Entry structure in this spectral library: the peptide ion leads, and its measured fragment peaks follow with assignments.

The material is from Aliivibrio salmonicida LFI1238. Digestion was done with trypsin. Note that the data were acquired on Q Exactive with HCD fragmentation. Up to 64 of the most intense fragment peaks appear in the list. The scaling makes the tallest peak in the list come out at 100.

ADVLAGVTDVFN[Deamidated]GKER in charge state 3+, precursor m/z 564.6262
> 120.081 24 [imm(F)]
> 129.102 35
> 130.086 12
> 131.082 56
> 136.076 17
> 141.066 8
> 147.113 17
> 157.097 7
> 157.134 13
> 159.076 39 [a2]
> 173.129 7
> 175.119 38 [y1]
> 183.113 9
> 183.149 7
> 185.129 23
> 185.165 19
> 186.087 8
> 187.071 12 [b2]
> 187.108 8
> 200.139 27
> 201.123 8
> 204.134 7
> 213.160 14
> 228.134 17 [int AGV]
> 240.134 7
> 242.150 7 [int LAG]
> 258.145 10 [a3]
> 259.146 16
> 261.156 13
> 273.119 28
> 284.197 17 [int VLA]
> 286.140 22 [b3]
> 299.171 11
> 316.150 7 [int VTD]
> 331.220 16
> 357.249 7
> 358.208 8
> 482.254 14
> 489.278 27 [y4]
> 517.284 24
> 526.354 9
> 531.789 21
> 533.762 11 [y9²⁺]
> 588.330 33
> 604.305 22 [y5]
> 609.347 8
> 623.849 100
> 639.291 8
> 647.326 6 [y12²⁺]
> 652.393 10
> 665.887 7
> 666.391 8
> 680.390 26
> 728.901 8
> 737.412 51
> 751.373 32 [y6]
> 759.443 7
> 772.441 10
> 781.448 7
> 833.390 10
> 850.439 10 [y7]
> 946.474 7
> 965.468 7 [y8]
> 1066.517 16 [y9]
ID confidence: 99%

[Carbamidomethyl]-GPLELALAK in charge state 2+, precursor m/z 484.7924
> 70.066 54 [imm(P)]
> 72.081 30
> 74.061 4
> 75.056 2
> 84.045 8 [imm(E-H2O)]
> 84.081 16 [imm(K-NH3)]
> 86.097 100 [imm(L/I)]
> 87.056 8 [a1]
> 88.040 3
> 98.097 23
> 101.071 4
> 102.055 5 [imm(E)]
> 110.072 11
> 115.087 2
> 120.081 27
> 127.087 2
> 129.066 2
> 129.102 23 [y1-H2O]
> 130.065 5
> 130.086 9 [y1-NH3]
> 136.076 9
> 139.087 29
> 143.118 37
> 147.113 17 [y1]
> 155.081 3
> 158.092 2
> 159.092 3
> 167.081 11
> 171.113 2
> 173.128 3
> 175.119 8
> 181.133 2
> 183.112 2
> 183.149 8 [int PL-CO]
> 184.108 8 [a2]
> 185.128 4 [int LA]
> 185.165 5
> 198.123 5
> 199.180 2
> 200.139 5 [y2-H2O]
> 201.123 7 [y2-NH3]
> 211.144 4 [int PL]
> 212.103 4 [b2]
> 215.139 2 [int LE-CO]
> 218.150 12 [y2]
> 240.134 3
> 243.134 3 [int LE]
> 249.123 2
> 252.170 4
> 280.165 4
> 285.155 2
> 314.171 4 [int ELA]
> 331.233 5 [y3]
> 402.271 6 [y4]
> 409.207 2
> 427.254 3 [int LELA]
> 427.771 7 [y8²⁺]
> 433.771 3
> 451.266 3
> 515.356 7 [y5]
> 538.298 2
> 644.397 10 [y6]
> 685.364 2
> 757.481 6 [y7]
ID confidence: 90%

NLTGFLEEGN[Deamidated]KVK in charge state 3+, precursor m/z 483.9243
> 101.071 3
> 102.055 23 [imm(E)]
> 110.072 6
> 120.081 100 [imm(F)]
> 129.102 34 [y1-H2O]
> 130.086 8 [y1-NH3]
> 136.076 9
> 138.091 3
> 141.102 5
> 143.118 4
> 147.113 13 [y1]
> 155.118 11
> 159.076 6 [int TG]
> 175.119 6
> 177.102 13 [int GF-CO]
> 183.113 16
> 185.165 3
> 187.144 3 [int LT-CO]
> 199.180 5
> 200.139 52 [a2]
> 201.123 3
> 205.097 21 [int GF]
> 211.107 4 [b2-NH3]
> 215.139 6 [int LT]
> 226.118 5
> 228.134 11 [b2]
> 233.165 7 [int FL-CO]
> 241.081 3
> 243.134 7 [int LE]
> 244.128 6 [int N[Deamidated]K]
> 246.181 7 [y2]
> 261.123 3
> 261.159 3 [int FL]
> 262.151 9
> 273.159 3
> 282.144 5
> 283.139 3
> 295.128 3
> 301.150 4 [int GN[Deamidated]K]
> 306.144 12 [int TGF]
> 318.181 8 [int GFL]
> 329.180 5 [b3]
> 374.275 10 [y3]
> 393.703 4 [y7-H2O²⁺]
> 400.218 3 [int GN[Deamidated]KV]
> 409.186 3
> 474.230 9
> 489.303 3 [y4]
> 538.229 13
> 546.324 13 [y5]
> 547.282 5
> 587.314 13
> 646.352 3 [b6]
> 651.312 16
> 657.355 4 [y6-H2O]
> 675.366 9 [y6]
> 692.350 4
> 700.398 4
> 757.420 9
> 764.396 4
> 786.397 5 [y7-H2O]
> 804.409 10 [y7]
> 821.417 9
> 917.493 6 [y8]
ID confidence: 98%